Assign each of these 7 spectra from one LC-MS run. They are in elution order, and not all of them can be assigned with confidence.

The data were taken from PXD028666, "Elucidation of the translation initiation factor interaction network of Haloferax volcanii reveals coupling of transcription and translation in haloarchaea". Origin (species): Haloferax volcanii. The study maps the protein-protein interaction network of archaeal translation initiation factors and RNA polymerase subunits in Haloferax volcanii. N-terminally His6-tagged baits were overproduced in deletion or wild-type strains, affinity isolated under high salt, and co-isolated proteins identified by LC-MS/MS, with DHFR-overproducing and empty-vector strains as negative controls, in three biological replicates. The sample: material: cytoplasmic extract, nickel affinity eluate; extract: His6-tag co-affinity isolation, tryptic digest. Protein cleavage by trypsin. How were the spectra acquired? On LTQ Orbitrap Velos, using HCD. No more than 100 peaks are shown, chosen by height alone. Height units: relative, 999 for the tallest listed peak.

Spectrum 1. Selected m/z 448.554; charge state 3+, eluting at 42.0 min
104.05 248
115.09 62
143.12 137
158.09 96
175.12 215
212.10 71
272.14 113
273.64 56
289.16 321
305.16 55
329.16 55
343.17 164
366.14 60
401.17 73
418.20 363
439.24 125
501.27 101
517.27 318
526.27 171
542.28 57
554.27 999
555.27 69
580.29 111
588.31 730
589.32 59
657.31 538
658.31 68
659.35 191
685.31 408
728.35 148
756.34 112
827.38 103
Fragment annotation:
104.05	M immonium
158.09	y1-NH3
175.12	y1
212.10	b4-NH3++
272.14	y2-NH3
289.16	y2
343.17	b3
418.20	y3
439.24	internal ARPN
517.27	y4
526.27	a5
554.27	b5
555.27	b5 M+1
588.31	y5
589.32	y5 M+1
657.31	a6
659.35	y6
685.31	b6
728.35	a7
756.34	b7
827.38	b8
Proposed peptide: DARPNMAAVENR
Match probability: 99%
Alternatives: -
Calculated monoisotopic mass: 1342.6412 Da | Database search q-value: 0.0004 | Taxon: Haloferax volcanii | Observed mass: 1342.640 Da

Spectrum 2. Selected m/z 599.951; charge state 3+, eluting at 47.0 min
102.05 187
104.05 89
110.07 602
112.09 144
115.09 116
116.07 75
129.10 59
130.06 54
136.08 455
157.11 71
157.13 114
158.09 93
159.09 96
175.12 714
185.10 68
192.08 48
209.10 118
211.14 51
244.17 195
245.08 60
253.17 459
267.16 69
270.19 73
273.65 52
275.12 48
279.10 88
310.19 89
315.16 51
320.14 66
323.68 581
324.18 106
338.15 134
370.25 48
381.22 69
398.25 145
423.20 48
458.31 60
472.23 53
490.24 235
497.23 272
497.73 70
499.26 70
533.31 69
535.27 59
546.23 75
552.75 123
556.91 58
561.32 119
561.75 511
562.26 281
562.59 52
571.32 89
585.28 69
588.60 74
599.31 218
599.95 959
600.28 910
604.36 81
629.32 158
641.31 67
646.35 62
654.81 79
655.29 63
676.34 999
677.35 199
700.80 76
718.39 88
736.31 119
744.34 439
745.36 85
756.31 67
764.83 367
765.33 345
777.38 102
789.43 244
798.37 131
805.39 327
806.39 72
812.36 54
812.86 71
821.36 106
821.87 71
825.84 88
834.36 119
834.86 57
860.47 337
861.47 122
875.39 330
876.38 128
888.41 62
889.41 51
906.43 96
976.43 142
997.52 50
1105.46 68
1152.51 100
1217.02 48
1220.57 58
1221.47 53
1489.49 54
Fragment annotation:
102.05	E immonium
104.05	M immonium
112.09	R-NH3 immonium
136.08	Y immonium
157.11	y1-H2O
158.09	y1-NH3
159.09	W immonium
175.12	y1
245.08	internal DE
253.17	b2-NH3
270.19	b2
279.10	internal YD
310.19	b3-NH3
315.16	y4-NH3++
323.68	y4++
324.18	y4++ M+1
370.25	a4
381.22	b4-NH3
398.25	b4
472.23	y3-H2O
490.24	y3
497.23	y7++
497.73	y7++ M+1
552.75	y8-H2O++
561.32	b5
561.75	y8++
562.26	y13+++
562.59	y13+++ M+1
599.95	precursor+++
600.28	precursor+++ M+1
629.32	y4-NH3
646.35	y4
654.81	b11++
676.34	b6
677.35	b6 M+1
700.80	y10++
736.31	y11++
744.34	y5-NH3
756.31	y12-NH3++
764.83	y12++
765.33	y12++ M+1
805.39	b7
806.39	b7 M+1
812.36	b13++
812.86	b13++ M+1
834.36	y13-NH3++
875.39	y6-NH3
888.41	b8-H2O
906.43	b8
976.43	y7-NH3
1105.46	y8-NH3
1152.51	b10
Proposed peptide: LRGAYDETMDRWER
Match probability: 99%
Alternatives: -
Calculated monoisotopic mass: 1796.8264 Da | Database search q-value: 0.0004 | Observed mass: 1796.831 Da

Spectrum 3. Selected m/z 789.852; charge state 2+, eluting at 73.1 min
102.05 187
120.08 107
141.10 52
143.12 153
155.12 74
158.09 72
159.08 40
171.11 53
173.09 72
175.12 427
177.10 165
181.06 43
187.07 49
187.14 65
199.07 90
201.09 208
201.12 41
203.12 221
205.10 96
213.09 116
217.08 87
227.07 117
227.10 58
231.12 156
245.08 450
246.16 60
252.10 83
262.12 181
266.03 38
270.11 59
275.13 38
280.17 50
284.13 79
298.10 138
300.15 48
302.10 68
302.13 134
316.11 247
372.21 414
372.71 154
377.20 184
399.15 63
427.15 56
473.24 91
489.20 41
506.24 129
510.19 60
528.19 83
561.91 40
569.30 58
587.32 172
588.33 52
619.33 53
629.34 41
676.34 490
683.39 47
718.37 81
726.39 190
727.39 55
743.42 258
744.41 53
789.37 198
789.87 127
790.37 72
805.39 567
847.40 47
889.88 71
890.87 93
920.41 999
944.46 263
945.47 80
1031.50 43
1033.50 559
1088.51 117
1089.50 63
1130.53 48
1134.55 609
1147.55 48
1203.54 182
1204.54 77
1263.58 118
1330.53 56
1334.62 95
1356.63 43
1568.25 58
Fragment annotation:
102.05	a1
143.12	internal GL-CO
158.09	y1-NH3
159.08	internal DA-CO
171.11	internal GL
173.09	internal AE-CO
175.12	y1
187.07	internal DA
201.09	internal AE
217.08	a2
227.07	b2-H2O
245.08	b2
246.16	y2
284.13	internal AET-H2O
298.10	b3-H2O
300.15	internal EGL
302.10	internal DEG
302.13	internal AET
316.11	b3
377.20	y3
427.15	b4-H2O
506.24	y4
528.19	b5-H2O
676.34	y6
805.39	y7
920.41	y8
1033.50	y9
1134.55	y10
1263.58	y11
1334.62	y12
Proposed peptide: EDAETIDEGLEMAR
Match probability: 99%
Alternatives: -
Calculated monoisotopic mass: 1577.6879 Da | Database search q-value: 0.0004 | Observed mass: 1577.689 Da

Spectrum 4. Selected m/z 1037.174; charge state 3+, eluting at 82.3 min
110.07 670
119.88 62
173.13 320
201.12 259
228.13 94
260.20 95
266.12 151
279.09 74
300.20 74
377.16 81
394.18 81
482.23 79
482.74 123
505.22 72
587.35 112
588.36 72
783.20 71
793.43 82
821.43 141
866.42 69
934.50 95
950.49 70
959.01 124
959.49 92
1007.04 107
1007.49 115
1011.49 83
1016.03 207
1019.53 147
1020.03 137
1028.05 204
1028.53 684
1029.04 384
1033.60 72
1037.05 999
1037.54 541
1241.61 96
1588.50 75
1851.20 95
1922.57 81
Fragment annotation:
110.07	H immonium
173.13	a2
201.12	b2
260.20	y2
300.20	b3
394.18	internal QQH
793.43	a7
821.43	b7
934.50	b8
1033.60	b9
1241.61	y11-CH4SO
Proposed peptide: SLVQQHQLVYDALGDHM[Oxidation]TTDIHAMELK
Match probability: 35%
Alternatives: SLVQQHQLVYDALGDHMTTDIHAM[Oxidation]ELK 20%; another sequence or form 45%
Same sequence; the site is what is uncertain.
Observed mass: 3108.500 Da

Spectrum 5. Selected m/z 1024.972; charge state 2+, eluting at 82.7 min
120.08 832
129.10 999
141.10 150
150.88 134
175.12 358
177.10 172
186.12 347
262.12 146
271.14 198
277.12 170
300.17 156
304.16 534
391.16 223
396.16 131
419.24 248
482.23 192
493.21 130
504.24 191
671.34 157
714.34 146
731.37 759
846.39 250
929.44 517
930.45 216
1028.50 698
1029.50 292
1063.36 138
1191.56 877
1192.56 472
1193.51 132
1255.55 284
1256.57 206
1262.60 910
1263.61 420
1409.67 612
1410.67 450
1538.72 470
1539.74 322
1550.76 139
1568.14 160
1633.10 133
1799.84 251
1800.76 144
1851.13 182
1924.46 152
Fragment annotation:
120.08	F immonium
175.12	y1
186.12	b2
262.12	internal GGF
300.17	b4
304.16	y2
391.16	internal GGFE
504.24	y4
714.34	y6-NH3
731.37	y6
846.39	y7
929.44	y8-CH4SO
930.45	y8-CH4SO M+1
1028.50	y9-CH4SO
1029.50	y9-CH4SO M+1
1191.56	y10-CH4SO
1192.56	y10-CH4SO M+1
1262.60	y11-CH4SO
1263.61	y11-CH4SO M+1
1409.67	y12-CH4SO
1410.67	y12-CH4SO M+1
1538.72	y13-CH4SO
1539.74	y13-CH4SO M+1
Proposed peptide: GKGGFEFAYVM[Oxidation]DNLAEER
Match probability: 90%
Alternatives: -
Calculated monoisotopic mass: 2047.9309 Da | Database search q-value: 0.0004 | Observed mass: 2047.929 Da

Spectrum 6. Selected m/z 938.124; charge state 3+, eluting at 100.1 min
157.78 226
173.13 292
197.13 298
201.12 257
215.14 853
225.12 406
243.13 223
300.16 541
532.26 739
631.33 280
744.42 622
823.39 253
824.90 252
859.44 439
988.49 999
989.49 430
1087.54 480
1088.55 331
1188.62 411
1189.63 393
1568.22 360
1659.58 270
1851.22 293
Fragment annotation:
173.13	internal LS-CO
201.12	internal LS
215.14	a2
225.12	b2-H2O
243.13	b2
300.16	b3
532.26	y4
631.33	y5
744.42	y6
859.44	y7
988.49	y8
989.49	y8 M+1
1087.54	y9
1088.55	y9 M+1
1188.62	y10
1189.63	y10 M+1
Proposed peptide: ELGMLSQQHDSPTSLTVEDLVYHGR
Match probability: 90%
Alternatives: -
Calculated monoisotopic mass: 2811.3498 Da | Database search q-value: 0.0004 | Observed mass: 2811.350 Da

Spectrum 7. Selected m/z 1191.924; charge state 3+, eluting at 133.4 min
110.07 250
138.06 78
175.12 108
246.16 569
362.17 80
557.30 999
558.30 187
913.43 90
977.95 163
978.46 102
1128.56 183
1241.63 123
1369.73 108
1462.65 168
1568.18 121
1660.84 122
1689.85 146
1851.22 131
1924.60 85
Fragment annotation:
110.07	H immonium
175.12	y1
246.16	y2
557.30	y5
558.30	y5 M+1
913.43	b16++
977.95	b17++
978.46	b17++ M+1
1128.56	y11
1241.63	y12
1369.73	y13
1462.65	b13
Proposed peptide: MSVSADDRETLQEILHELHQIGANLTDPVDAR
Match probability: 90%
Alternatives: -
Calculated monoisotopic mass: 3572.7529 Da | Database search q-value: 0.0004 | Observed mass: 3572.750 Da